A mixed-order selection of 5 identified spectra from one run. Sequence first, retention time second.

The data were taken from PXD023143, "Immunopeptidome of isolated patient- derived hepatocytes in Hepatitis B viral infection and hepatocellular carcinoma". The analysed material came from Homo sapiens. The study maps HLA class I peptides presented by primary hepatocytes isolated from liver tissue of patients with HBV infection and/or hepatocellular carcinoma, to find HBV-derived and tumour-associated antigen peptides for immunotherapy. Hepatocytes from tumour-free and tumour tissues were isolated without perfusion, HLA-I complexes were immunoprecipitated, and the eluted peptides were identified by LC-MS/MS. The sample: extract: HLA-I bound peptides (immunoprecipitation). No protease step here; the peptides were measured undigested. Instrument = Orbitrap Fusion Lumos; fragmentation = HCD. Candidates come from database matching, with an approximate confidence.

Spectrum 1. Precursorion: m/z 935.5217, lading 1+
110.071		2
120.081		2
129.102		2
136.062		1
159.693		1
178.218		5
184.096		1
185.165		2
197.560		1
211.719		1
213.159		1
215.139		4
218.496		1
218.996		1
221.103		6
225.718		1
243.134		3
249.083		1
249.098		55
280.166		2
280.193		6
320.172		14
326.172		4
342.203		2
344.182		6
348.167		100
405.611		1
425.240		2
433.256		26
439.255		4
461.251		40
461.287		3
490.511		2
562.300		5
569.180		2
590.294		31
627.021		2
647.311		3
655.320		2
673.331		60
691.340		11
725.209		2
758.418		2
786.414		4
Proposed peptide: [Gln->pyro-Glu]-QHVIETLI
Confidence in the match: 0.99
Peak assignments:
110.071		2 [imm(H)]
120.081		2 [?]
129.102		2 [?]
136.062		1 [?]
159.693		1 [?]
178.218		5 [?]
184.096		1 [?]
185.165		2 [internal VI-CO]
197.560		1 [?]
211.719		1 [?]
213.159		1 [internal VI]
215.139		4 [internal TL]
218.496		1 [?]
218.996		1 [?]
221.103		6 [a2]
225.718		1 [?]
243.134		3 [internal IE]
249.083		1 [?]
249.098		55 [b2]
280.166		2 [?]
280.193		6 [?]
320.172		14 [a3]
326.172		4 [internal IET-H2O]
342.203		2 [internal VIE]
344.182		6 [internal IET]
348.167		100 [b3]
405.611		1 [?]
425.240		2 [?]
433.256		26 [a4]
439.255		4 [?]
461.251		40 [b4]
461.287		3 [?]
490.511		2 [?]
562.300		5 [a5]
569.180		2 [?]
590.294		31 [b5]
627.021		2 [?]
647.311		3 [?]
655.320		2 [?]
673.331		60 [b6-H2O]
691.340		11 [b6]
725.209		2 [?]
758.418		2 [?]
786.414		4 [b7-H2O]
tR = 80.7 min

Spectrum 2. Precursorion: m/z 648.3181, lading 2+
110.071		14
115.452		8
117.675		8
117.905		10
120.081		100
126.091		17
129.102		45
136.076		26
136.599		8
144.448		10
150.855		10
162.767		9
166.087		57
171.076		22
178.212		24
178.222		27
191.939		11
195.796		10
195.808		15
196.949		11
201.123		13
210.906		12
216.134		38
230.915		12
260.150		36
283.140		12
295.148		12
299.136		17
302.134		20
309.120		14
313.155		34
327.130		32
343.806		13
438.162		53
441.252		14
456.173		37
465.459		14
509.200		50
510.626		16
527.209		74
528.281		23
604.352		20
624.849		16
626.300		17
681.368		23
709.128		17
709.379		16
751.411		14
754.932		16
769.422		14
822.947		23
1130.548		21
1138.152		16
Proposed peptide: [Gln->pyro-Glu]-QNTEALQSKFF
Confidence in the match: 0.99
Peak assignments:
110.071		14 [?]
115.452		8 [?]
117.675		8 [?]
117.905		10 [?]
120.081		100 [imm(F)]
126.091		17 [?]
129.102		45 [?]
136.076		26 [?]
136.599		8 [?]
144.448		10 [?]
150.855		10 [?]
162.767		9 [?]
166.087		57 [y1]
171.076		22 [?]
178.212		24 [?]
178.222		27 [?]
191.939		11 [?]
195.796		10 [?]
195.808		15 [?]
196.949		11 [?]
201.123		13 [?]
210.906		12 [?]
216.134		38 [internal SK]
230.915		12 [?]
260.150		36 [?]
283.140		12 [?]
295.148		12 [?]
299.136		17 [a3]
302.134		20 [internal TEA]
309.120		14 [b3-H2O]
313.155		34 [y2]
327.130		32 [b3]
343.806		13 [?]
438.162		53 [b4-H2O]
441.252		14 [y3]
456.173		37 [b4]
465.459		14 [?]
509.200		50 [b5-H2O]
510.626		16 [?]
527.209		74 [b5]
528.281		23 [y4]
604.352		20 [?]
624.849		16 [?]
626.300		17 [?]
681.368		23 [?]
709.128		17 [?]
709.379		16 [?]
751.411		14 [y6-H2O]
754.932		16 [?]
769.422		14 [y6]
822.947		23 [?]
1130.548		21 [b10]
1138.152		16 [?]
tR = 77.5 min

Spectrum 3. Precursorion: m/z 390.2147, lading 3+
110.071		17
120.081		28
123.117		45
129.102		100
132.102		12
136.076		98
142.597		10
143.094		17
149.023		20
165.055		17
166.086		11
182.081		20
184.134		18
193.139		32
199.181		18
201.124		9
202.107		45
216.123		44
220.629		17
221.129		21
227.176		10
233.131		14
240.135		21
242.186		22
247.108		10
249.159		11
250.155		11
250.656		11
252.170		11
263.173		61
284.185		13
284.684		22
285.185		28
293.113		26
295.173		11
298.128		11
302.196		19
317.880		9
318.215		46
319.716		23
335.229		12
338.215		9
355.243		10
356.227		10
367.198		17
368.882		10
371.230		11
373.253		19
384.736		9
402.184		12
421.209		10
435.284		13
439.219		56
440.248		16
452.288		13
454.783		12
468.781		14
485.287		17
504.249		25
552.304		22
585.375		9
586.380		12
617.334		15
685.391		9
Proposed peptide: M[Oxidation]LKDIIKEY
Confidence in the match: 0.99
Peak assignments:
110.071		17 [?]
120.081		28 [?]
123.117		45 [?]
129.102		100 [?]
132.102		12 [?]
136.076		98 [imm(Y)]
142.597		10 [?]
143.094		17 [?]
149.023		20 [?]
165.055		17 [?]
166.086		11 [?]
182.081		20 [y1]
184.134		18 [?]
193.139		32 [?]
199.181		18 [?]
201.124		9 [?]
202.107		45 [?]
216.123		44 [?]
220.629		17 [?]
221.129		21 [?]
227.176		10 [?]
233.131		14 [a2]
240.135		21 [?]
242.186		22 [?]
247.108		10 [?]
249.159		11 [?]
250.155		11 [?]
250.656		11 [?]
252.170		11 [?]
263.173		61 [?]
284.185		13 [?]
284.684		22 [?]
285.185		28 [?]
293.113		26 [y2-H2O]
295.173		11 [?]
298.128		11 [?]
302.196		19 [?]
317.880		9 [?]
318.215		46 [?]
319.716		23 [?]
335.229		12 [?]
338.215		9 [?]
355.243		10 [?]
356.227		10 [?]
367.198		17 [?]
368.882		10 [precursor-CH4SO+++]
371.230		11 [internal IKE]
373.253		19 [?]
384.736		9 [?]
402.184		12 [?]
421.209		10 [y3-H2O]
435.284		13 [?]
439.219		56 [y3]
440.248		16 [b4-CH4SO]
452.288		13 [?]
454.783		12 [?]
468.781		14 [?]
485.287		17 [?]
504.249		25 [b4]
552.304		22 [y4]
585.375		9 [?]
586.380		12 [?]
617.334		15 [b5]
685.391		9 [?]
tR = 53.8 min

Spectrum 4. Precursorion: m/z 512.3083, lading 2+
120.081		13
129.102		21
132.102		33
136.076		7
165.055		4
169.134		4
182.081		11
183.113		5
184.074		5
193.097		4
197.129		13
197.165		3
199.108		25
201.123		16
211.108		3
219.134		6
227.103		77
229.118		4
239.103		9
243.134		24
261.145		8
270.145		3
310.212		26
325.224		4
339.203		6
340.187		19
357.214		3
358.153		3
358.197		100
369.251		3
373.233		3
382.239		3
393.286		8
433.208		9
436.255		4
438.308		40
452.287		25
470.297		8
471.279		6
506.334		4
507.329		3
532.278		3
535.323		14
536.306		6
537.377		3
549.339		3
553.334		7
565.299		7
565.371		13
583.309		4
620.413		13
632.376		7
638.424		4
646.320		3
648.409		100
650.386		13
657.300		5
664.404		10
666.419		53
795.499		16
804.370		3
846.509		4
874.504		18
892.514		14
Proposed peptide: EVKPVLPEL
Confidence in the match: 0.99
Peak assignments:
120.081		13 [?]
129.102		21 [?]
132.102		33 [y1]
136.076		7 [?]
165.055		4 [?]
169.134		4 [internal PV-CO]
182.081		11 [?]
183.113		5 [?]
184.074		5 [?]
193.097		4 [?]
197.129		13 [internal PV]
197.165		3 [?]
199.108		25 [internal PE-CO]
201.123		16 [a2]
211.108		3 [b2-H2O]
219.134		6 [?]
227.103		77 [internal PE]
229.118		4 [b2]
239.103		9 [?]
243.134		24 [y2-H2O]
261.145		8 [y2]
270.145		3 [?]
310.212		26 [internal PVL]
325.224		4 [internal VKP]
339.203		6 [b3-H2O]
340.187		19 [b3-NH3]
357.214		3 [b3]
358.153		3 [?]
358.197		100 [y3]
369.251		3 [?]
373.233		3 [b7-H2O++]
382.239		3 [b7++]
393.286		8 [?]
433.208		9 [?]
436.255		4 [b4-H2O]
438.308		40 [internal KPVL]
452.287		25 [?]
470.297		8 [?]
471.279		6 [y4]
506.334		4 [?]
507.329		3 [?]
532.278		3 [?]
535.323		14 [b5-H2O]
536.306		6 [b5-NH3]
537.377		3 [?]
549.339		3 [?]
553.334		7 [b5]
565.299		7 [?]
565.371		13 [?]
583.309		4 [?]
620.413		13 [?]
632.376		7 [?]
638.424		4 [a6]
646.320		3 [?]
648.409		100 [b6-H2O]
650.386		13 [?]
657.300		5 [?]
664.404		10 [?]
666.419		53 [b6]
795.499		16 [y7]
804.370		3 [?]
846.509		4 [?]
874.504		18 [b8-H2O]
892.514		14 [b8]
tR = 71.0 min

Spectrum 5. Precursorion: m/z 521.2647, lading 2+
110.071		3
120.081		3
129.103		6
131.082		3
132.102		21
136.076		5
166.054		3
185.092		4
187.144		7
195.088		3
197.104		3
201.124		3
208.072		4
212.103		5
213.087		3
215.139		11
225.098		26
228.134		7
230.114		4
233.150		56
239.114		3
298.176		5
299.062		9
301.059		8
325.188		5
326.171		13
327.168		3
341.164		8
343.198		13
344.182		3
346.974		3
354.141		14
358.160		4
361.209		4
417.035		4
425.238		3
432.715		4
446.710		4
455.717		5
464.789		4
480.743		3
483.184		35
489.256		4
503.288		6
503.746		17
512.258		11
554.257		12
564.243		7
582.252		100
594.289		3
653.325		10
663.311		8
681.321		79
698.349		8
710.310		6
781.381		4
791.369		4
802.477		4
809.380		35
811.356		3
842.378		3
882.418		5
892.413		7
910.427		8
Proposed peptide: SHEEVVQTL
Confidence in the match: 0.99
Peak assignments:
110.071		3 [imm(H)]
120.081		3 [?]
129.103		6 [?]
131.082		3 [?]
132.102		21 [y1]
136.076		5 [?]
166.054		3 [?]
185.092		4 [?]
187.144		7 [?]
195.088		3 [?]
197.104		3 [a2]
201.124		3 [?]
208.072		4 [?]
212.103		5 [internal QT-H2O]
213.087		3 [?]
215.139		11 [y2-H2O]
225.098		26 [b2]
228.134		7 [internal VQ]
230.114		4 [internal QT]
233.150		56 [y2]
239.114		3 [?]
298.176		5 [?]
299.062		9 [?]
301.059		8 [?]
325.188		5 [?]
326.171		13 [?]
327.168		3 [?]
341.164		8 [b6++]
343.198		13 [y3-H2O]
344.182		3 [y3-NH3]
346.974		3 [?]
354.141		14 [b3]
358.160		4 [internal EEV]
361.209		4 [y3]
417.035		4 [?]
425.238		3 [?]
432.715		4 [?]
446.710		4 [b8-H2O++]
455.717		5 [b8++]
464.789		4 [?]
480.743		3 [?]
483.184		35 [b4]
489.256		4 [?]
503.288		6 [?]
503.746		17 [?]
512.258		11 [precursor-H2O++]
554.257		12 [a5]
564.243		7 [b5-H2O]
582.252		100 [b5]
594.289		3 [?]
653.325		10 [a6]
663.311		8 [b6-H2O]
681.321		79 [b6]
698.349		8 [?]
710.310		6 [?]
781.381		4 [a7]
791.369		4 [b7-H2O]
802.477		4 [?]
809.380		35 [b7]
811.356		3 [?]
842.378		3 [?]
882.418		5 [?]
892.413		7 [b8-H2O]
910.427		8 [b8]
tR = 45.4 min